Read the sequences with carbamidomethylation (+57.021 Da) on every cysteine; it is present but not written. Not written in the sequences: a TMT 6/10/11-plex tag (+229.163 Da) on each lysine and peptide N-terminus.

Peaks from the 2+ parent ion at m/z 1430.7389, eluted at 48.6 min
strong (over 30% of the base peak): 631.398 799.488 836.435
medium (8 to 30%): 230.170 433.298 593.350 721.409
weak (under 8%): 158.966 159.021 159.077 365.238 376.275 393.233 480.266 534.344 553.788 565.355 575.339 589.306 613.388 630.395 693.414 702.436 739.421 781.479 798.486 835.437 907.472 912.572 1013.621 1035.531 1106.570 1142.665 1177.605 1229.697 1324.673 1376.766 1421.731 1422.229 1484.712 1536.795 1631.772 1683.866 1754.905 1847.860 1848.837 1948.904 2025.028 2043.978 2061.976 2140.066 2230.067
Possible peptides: {"YSIQN(deam)AQAAFCFSETIPAPTGK": "99%"}
Modifications: deamidation on N5 | Precursor error: +4.0 ppm | Matched intensity: 96% | Bonds covered: 21 of 21 | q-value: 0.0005 | Measured neutral mass: 2859.463 Da | Residues whose order the peaks leave open: none
Fragment matches: y6 at 799.488; b5 at 836.435; y4 at 631.398; b4 at 721.409; tag ion at 230.170; b3 at 593.350; y2 at 433.298; y7 at 912.572; b6 at 907.472; b1 at 393.233; b9 at 1177.605; b7 at 1035.531; b8 at 1106.570; b2 at 480.266; b16 at 2061.976; y1 at 376.275; p-NH3++ at 1422.229; y8 at 1013.621; y17 at 2025.028; b10 at 1324.673; y5 at 702.436; y10 at 1229.697; b15 at 1948.904; p-H2O++ at 1421.731; a3 at 565.355; y12 at 1536.795; y9 at 1142.665; y11 at 1376.766; y13 at 1683.866; a1 at 365.238; b16-H2O at 2043.978; a4 at 693.414; y6-H2O at 781.479; TG internal at 159.077; b11 at 1484.712; b18 at 2230.067; b14 at 1847.860; y14 at 1754.905; b3-H2O at 575.339; b12 at 1631.772; y18 at 2140.066; y3 at 534.344; y4-H2O at 613.388

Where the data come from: This sample is of Rattus norvegicus origin. Sample details: material: adenohypophysis; multiplexed conditions: negative control and GnRH (gonadorelin) treated. Protein cleavage by trypsin. The mass spectrometer used was Q Exactive HF, with HCD as the fragmentation method.